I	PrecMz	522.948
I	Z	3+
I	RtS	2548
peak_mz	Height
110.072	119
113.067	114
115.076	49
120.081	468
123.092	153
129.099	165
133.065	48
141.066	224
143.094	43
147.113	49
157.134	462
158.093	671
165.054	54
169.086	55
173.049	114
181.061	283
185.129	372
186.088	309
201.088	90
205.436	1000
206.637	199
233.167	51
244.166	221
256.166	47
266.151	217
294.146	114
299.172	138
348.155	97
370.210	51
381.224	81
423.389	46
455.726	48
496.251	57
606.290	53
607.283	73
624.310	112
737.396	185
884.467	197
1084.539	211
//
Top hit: NALAIAEFLQDHPK
Reliability: 0.99
Other contenders: none
PTMs: none
Molecular formula: C71H111N19O21
Cleavages seen: 11 of 13
From protein: Cystathionine gamma-lyase (Gamma-cystathionase) (PF1266, Q8U1E2)
Location: 240-253
Peak labels: y1 147.113, y2 244.166, y3 381.224, y4 496.251, y5 624.310, y6 737.396, y7 884.467, y9 1084.539, b2 186.088, b3 299.172, b4 370.210, y5-NH3 607.283, a2 158.093, AL-CO internal 157.134, AL internal 185.129, AE internal 201.088, ALA internal 256.166, AEF internal 348.155, imm. H 110.072, imm. F 120.081

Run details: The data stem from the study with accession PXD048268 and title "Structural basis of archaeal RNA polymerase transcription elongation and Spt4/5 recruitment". The specimen is from Pyrococcus furiosus. Structure-function study of archaeal RNA polymerase and Spt4/5 in Pyrococcus furiosus. Affinity purification-mass spectrometry compared His-tagged RNA polymerase (rpoD-tagged strain) pulldowns with a His-tag-only control strain to identify interacting proteins, four replicates each. Experimental condition: material: His-tag affinity eluate from cell lysate; genotype: His-tagged rpoD (RNA polymerase subunit D); treatment: pulldown bait: His-tagged RNA polymerase; time: 12 hours growth; medium: half-strength SME with yeast extract, peptone, pyruvate; setting: 95 °C, anaerobic. Enzyme used for proteolysis: trypsin. Instrument for these spectra: Q Exactive HF.